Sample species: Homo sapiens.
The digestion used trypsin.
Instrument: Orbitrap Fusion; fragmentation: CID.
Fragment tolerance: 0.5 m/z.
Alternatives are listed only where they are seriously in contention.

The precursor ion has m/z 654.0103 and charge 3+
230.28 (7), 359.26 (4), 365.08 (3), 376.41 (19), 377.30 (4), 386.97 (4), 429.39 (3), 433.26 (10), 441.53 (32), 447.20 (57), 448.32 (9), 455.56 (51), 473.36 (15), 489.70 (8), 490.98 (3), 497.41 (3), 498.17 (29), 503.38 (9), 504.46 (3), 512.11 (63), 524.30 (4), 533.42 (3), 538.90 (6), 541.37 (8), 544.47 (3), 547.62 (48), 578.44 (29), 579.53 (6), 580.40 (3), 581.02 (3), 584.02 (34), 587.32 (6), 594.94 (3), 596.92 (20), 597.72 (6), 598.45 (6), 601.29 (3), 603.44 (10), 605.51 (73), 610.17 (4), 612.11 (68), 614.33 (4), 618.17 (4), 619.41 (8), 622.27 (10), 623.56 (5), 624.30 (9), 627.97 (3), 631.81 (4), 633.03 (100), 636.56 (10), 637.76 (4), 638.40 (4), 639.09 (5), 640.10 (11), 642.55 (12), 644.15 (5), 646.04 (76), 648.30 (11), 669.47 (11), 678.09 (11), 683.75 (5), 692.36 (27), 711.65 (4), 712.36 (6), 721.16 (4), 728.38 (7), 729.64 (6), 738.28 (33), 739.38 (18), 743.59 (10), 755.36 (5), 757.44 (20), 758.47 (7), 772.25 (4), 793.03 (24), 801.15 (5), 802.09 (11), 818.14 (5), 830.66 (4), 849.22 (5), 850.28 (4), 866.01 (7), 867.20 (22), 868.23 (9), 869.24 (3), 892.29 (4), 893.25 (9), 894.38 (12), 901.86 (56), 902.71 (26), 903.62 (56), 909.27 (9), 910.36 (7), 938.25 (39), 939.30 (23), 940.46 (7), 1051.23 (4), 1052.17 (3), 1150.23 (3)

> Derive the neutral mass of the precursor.
From (m/z − 1.00728) × 3 we get 1959.009 Da.

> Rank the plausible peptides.
[+229.1629]-EREQHIAEC[+57.0215]MAK[+229.1629]
Confidence in the match: 0.99

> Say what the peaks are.
376.41 -> y1; 447.20 -> y2; 578.44 -> y3; 738.28 -> y4; 867.20 -> y5; 938.25 -> y6; 594.94 -> y8^2; 644.15 -> b3; 772.25 -> b4; 909.27 -> b5; 512.11 -> b6^2; 547.62 -> b7^2; 612.11 -> b8^2; 757.44 -> b10^2; 793.03 -> b11^2; 498.17 -> b2-NH3; 648.30 -> precursor-H2O^3; 377.30 -> y1 M+1; 448.32 -> y2 M+1; 579.53 -> y3 M+1; 739.38 -> y4 M+1; 868.23 -> y5 M+1; 910.36 -> b5 M+1; 939.30 -> y6 M+1

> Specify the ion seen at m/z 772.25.
The ion b4 accounts for m/z 772.25: the first 4 residues (EREQ), charge 1+.

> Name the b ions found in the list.
b3, b4, b5, b6, b7, b8, b10 and b11.

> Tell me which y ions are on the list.
y1, y2, y3, y4, y5, y6 and y8.

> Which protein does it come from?
Large ribosomal subunit protein mL64 (GADD45GIP1, Q8TAE8), residues 116 to 127.